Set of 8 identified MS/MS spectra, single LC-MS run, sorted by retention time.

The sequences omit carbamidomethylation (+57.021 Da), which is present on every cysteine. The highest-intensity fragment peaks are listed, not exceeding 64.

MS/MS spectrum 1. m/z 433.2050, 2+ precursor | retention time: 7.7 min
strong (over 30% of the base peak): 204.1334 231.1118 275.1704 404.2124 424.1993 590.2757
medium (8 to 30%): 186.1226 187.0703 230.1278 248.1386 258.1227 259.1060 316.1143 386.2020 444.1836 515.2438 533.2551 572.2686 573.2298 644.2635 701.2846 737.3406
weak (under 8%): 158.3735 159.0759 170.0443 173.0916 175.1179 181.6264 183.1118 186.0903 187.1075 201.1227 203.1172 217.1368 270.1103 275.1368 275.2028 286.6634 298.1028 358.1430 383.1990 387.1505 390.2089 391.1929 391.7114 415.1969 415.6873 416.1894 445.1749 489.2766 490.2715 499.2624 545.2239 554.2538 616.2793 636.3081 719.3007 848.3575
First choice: QFGEEAGK
P(correct): 0.99
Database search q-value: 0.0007
Organism: Saccharomyces cerevisiae
Precursor neutral mass: 864.395 Da
Peak identities: int GE-CO 159.0759; y2-H2O 186.1226; int GE 187.0703; y2-NH3 187.1075; y2 204.1334; a2 248.1386; b2-H2O 258.1227; b2-NH3 259.1060; y3 275.1704; int GEE-H2O 298.1028; int GEE 316.1143; y4-H2O 386.2020; int GEEA 387.1505; y4 404.2124; precursor-H2O^2 424.1993; b4-H2O 444.1836; b4-NH3 445.1749; y5-H2O 515.2438; y5 533.2551; y6-H2O 572.2686; b5-H2O 573.2298; y6 590.2757; b6-H2O 644.2635; b7-H2O 701.2846; b7 719.3007; y7 737.3406

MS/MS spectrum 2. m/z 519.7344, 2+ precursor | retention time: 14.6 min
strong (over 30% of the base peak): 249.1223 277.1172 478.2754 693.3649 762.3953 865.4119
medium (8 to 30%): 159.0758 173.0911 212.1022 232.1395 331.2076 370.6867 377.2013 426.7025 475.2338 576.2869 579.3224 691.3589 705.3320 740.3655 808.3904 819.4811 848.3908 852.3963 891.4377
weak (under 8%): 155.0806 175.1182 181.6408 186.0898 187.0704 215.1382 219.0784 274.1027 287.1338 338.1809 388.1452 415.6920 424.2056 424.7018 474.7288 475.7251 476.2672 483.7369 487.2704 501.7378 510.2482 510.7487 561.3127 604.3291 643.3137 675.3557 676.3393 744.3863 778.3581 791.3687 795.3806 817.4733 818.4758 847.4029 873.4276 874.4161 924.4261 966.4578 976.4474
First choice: DAFETHYR
P(correct): 0.90
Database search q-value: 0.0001
Organism: Saccharomyces cerevisiae
Precursor neutral mass: 1037.454 Da
Peak identities: a2 159.0758; y1 175.1182; b2 187.0704; y2 338.1809; y6^2 426.7025; y4 576.2869; y5 705.3320; y6 852.3963

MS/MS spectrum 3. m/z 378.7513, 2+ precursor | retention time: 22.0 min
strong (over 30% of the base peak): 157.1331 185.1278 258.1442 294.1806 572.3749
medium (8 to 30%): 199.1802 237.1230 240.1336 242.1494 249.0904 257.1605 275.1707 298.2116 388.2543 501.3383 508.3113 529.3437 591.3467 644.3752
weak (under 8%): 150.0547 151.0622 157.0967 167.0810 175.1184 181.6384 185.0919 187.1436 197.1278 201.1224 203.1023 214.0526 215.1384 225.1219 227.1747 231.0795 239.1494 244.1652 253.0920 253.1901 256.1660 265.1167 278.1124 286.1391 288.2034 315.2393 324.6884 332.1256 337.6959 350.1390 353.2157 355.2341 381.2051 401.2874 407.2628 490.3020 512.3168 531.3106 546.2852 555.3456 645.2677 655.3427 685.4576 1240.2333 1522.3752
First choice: AIALIQK
P(correct): 0.99
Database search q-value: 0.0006
Organism: Saccharomyces cerevisiae
Precursor neutral mass: 755.488 Da
Peak identities: a2 157.1331; b2 185.1278; int LI-CO 199.1802; int LI 227.1747; int IQ 242.1494; b3 256.1660; y2-H2O 257.1605; y2-NH3 258.1442; y2 275.1707; int IAL 298.2116; int LIQ 355.2341; y3 388.2543; y4 501.3383; y5-NH3 555.3456; y5 572.3749; y6 685.4576

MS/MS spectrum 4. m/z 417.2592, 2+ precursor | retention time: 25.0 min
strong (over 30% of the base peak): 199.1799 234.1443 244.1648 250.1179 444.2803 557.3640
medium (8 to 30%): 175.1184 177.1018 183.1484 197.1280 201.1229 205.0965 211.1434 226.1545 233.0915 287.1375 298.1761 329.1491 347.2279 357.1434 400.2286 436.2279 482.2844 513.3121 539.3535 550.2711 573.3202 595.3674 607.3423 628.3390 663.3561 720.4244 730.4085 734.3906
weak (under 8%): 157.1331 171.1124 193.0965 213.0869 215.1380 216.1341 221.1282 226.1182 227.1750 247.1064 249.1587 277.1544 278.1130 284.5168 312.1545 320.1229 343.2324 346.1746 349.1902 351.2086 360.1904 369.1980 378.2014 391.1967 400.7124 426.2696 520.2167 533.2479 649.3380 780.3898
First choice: ILYTVPK
P(correct): 0.98
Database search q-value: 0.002
Organism: Saccharomyces cerevisiae
Precursor neutral mass: 832.504 Da
Peak identities: a2 199.1799; y2-H2O 226.1545; b2 227.1750; y2 244.1648; int TVP 298.1761; y3 343.2324; int LYT-H2O 360.1904; int LYT 378.2014; y4-H2O 426.2696; y4 444.2803; y5 607.3423; y6 720.4244

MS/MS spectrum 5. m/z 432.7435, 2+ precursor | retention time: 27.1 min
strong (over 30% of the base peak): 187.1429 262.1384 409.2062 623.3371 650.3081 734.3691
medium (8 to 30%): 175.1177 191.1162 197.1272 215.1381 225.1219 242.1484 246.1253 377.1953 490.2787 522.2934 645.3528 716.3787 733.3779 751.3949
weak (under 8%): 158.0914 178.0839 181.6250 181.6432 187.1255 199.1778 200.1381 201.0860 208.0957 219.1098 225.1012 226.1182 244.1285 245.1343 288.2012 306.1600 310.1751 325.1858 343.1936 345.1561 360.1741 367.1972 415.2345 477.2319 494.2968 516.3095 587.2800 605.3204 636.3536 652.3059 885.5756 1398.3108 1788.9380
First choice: LQTIFDK
P(correct): 0.99
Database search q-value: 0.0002
Organism: Saccharomyces cerevisiae
Precursor neutral mass: 863.472 Da
Peak identities: int TI-CO 187.1429; int TI-H2O 197.1272; int TI 215.1381; b2-NH3 225.1219; b2 242.1484; y2-H2O 244.1285; y2 262.1384; b3-H2O 325.1858; b3 343.1936; y6-H2O^2 367.1972; y3 409.2062; int TIFD 477.2319; y4 522.2934; y5-H2O 605.3204; y5 623.3371; y6-H2O 733.3779; y6-NH3 734.3691; y6 751.3949

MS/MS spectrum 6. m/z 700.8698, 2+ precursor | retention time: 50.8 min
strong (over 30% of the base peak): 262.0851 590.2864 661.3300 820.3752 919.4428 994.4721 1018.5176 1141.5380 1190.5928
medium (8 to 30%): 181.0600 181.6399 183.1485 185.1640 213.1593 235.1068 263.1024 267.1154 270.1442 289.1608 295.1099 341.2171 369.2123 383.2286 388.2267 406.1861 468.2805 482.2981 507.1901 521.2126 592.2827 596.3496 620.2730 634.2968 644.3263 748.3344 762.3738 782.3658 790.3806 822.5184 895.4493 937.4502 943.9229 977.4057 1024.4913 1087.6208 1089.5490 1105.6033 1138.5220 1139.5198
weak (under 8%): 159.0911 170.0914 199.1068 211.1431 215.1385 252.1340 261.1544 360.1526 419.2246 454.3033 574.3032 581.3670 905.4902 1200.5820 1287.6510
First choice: IPTAVVWIDCAR
P(correct): 0.99
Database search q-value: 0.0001
Organism: Saccharomyces cerevisiae
Precursor neutral mass: 1399.725 Da
Peak identities: imm W 159.0911; a2 183.1485; b2 211.1431; int PTA-H2O 252.1340; int PTA 270.1442; int PTAV 369.2123; b4 383.2286; y3 406.1861; a5 454.3033; int PTAVV 468.2805; b5 482.2981; y4 521.2126; b6 581.3670; y5 634.2968; y11^2 644.3263; y6 820.3752; y7 919.4428; y8 1018.5176; y9 1089.5490; y10 1190.5928; y11 1287.6510

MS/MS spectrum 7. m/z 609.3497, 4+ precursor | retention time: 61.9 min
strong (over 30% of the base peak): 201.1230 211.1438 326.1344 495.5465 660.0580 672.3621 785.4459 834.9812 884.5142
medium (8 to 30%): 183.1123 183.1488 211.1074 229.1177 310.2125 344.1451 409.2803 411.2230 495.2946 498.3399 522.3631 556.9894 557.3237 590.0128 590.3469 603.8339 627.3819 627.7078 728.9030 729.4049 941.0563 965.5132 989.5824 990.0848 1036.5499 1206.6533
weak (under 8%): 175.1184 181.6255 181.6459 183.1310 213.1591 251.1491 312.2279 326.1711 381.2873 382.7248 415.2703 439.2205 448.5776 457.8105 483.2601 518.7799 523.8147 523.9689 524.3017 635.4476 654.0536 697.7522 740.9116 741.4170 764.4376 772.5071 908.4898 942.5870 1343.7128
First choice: EVDLPLVVILHGLAGGSHEPIIR
P(correct): 0.99
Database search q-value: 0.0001
Organism: Saccharomyces cerevisiae
Precursor neutral mass: 2433.370 Da
Peak identities: y1 175.1184; int LP-CO 183.1488; a2 201.1230; b2-H2O 211.1074; int LP 211.1438; int LV 213.1591; b2 229.1177; int LH 251.1491; int PLV 310.2125; int LVV 312.2279; b3-H2O 326.1344; int DLP 326.1711; b3 344.1451; y6^2 382.7248; int PLVV 409.2803; b4-H2O 439.2205; y13^3 448.5776; y9^2 483.2601; y4 498.3399; y10^2 518.7799; int PLVVI 522.3631; y15^3 523.9689; y15^3 13C 524.3017; y16^3 556.9894; y16^3 13C 557.3237; y17^3 590.0128; y17^3 13C 590.3469; y12^2 603.8339; y5 627.3819; y18^3 627.7078; int PLVVIL 635.4476; y19^3 660.0580; y13^2 672.3621; y20^3 697.7522; y14^2 728.9030; y14^2 13C 729.4049; y6 764.4376; y15^2 785.4459; y16^2 834.9812; y17^2 884.5142; y8 908.4898; y18^2 941.0563; y9 965.5132; y19^2 989.5824; y19^2 13C 990.0848; y10 1036.5499; y12 1206.6533; y13 1343.7128

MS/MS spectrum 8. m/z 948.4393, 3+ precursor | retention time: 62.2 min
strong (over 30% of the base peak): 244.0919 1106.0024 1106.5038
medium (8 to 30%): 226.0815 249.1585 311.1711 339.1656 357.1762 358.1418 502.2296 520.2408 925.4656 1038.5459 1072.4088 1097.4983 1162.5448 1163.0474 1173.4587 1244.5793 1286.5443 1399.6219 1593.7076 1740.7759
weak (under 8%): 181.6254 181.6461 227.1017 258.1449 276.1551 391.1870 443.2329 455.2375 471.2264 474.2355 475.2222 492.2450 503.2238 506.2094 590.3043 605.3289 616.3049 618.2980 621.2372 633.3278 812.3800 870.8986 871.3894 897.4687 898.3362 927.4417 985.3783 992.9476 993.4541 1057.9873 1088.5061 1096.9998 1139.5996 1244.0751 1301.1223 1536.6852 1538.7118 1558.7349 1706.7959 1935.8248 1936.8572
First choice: ENIYIPEMIFGHLLTSSNYDDDEK
P(correct): 0.99
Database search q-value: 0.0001
Organism: Saccharomyces cerevisiae
Precursor neutral mass: 2842.296 Da
Peak identities: b2-H2O 226.0815; int PE 227.1017; b2 244.0919; y2-H2O 258.1449; y2 276.1551; b3-H2O 339.1656; b3 357.1762; int PEM 358.1418; y3 391.1870; int IPEM 471.2264; a4 492.2450; b4-H2O 502.2296; y4 506.2094; b4 520.2408; a5 605.3289; b5-NH3 616.3049; int PEMIF 618.2980; y5 621.2372; b5 633.3278; y15^2 870.8986; y7 898.3362; y16^2 927.4417; y8 985.3783; y17^2 992.9476; y17^2 13C 993.4541; y9 1072.4088; y19-H2O^2 1096.9998; y19-NH3^2 1097.4983; y19^2 1106.0024; y19^2 13C 1106.5038; y20^2 1162.5448; y20^2 13C 1163.0474; y10 1173.4587; y21^2 1244.0751; y21^2 13C 1244.5793; y11 1286.5443; y12 1399.6219; y13 1536.6852; y14 1593.7076; y15 1740.7759

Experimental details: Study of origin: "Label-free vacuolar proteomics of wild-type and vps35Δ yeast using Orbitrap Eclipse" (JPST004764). The specimen is from Saccharomyces cerevisiae. Sample conditions: strain: BY4741; material: isolated vacuoles; genotype: vps35 deletion; time: stationary phase. Enzyme used for proteolysis: trypsin. How were the spectra acquired? On Orbitrap Eclipse, using HCD.